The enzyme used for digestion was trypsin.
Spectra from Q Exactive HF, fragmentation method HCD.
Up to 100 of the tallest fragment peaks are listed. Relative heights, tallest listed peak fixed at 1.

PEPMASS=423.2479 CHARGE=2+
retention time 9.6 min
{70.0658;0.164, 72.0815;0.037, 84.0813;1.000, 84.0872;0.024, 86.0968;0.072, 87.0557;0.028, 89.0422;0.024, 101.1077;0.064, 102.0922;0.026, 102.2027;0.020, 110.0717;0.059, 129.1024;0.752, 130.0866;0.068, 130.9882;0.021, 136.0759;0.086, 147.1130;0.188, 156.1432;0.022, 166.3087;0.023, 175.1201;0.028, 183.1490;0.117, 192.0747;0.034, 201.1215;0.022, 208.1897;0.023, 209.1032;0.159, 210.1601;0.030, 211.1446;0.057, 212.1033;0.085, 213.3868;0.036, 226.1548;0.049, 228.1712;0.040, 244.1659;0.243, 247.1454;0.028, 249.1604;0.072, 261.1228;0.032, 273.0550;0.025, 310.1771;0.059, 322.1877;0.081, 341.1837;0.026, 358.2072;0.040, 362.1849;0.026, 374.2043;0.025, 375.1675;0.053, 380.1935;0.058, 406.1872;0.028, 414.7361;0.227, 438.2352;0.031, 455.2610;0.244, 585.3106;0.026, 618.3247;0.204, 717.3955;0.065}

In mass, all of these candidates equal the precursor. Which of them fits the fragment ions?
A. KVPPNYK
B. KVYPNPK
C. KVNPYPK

It's B: KVYPNPK. b and y ions with a match: 5 for A, 7 for B and 5 for C.

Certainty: 99%
Assigned peaks: imm. P (70.0658) | imm. V (72.0815) | imm. K-NH3 (84.0813) | imm. N (87.0557) | a1 (101.1077) | y1-H2O (129.1024) | y1-NH3 (130.0866) | imm. Y (136.0759) | y1 (147.1130) | b2-H2O (210.1601) | b2-NH3 (211.1446) | y2-H2O (226.1548) | b2 (228.1712) | y2 (244.1659) | y3-NH3 (341.1837) | y3 (358.2072) | b3-NH3 (374.2043) | internal YPN (375.1675) | parent-NH3++ (414.7361) | y4-NH3 (438.2352) | y4 (455.2610) | y5 (618.3247) | y6 (717.3955)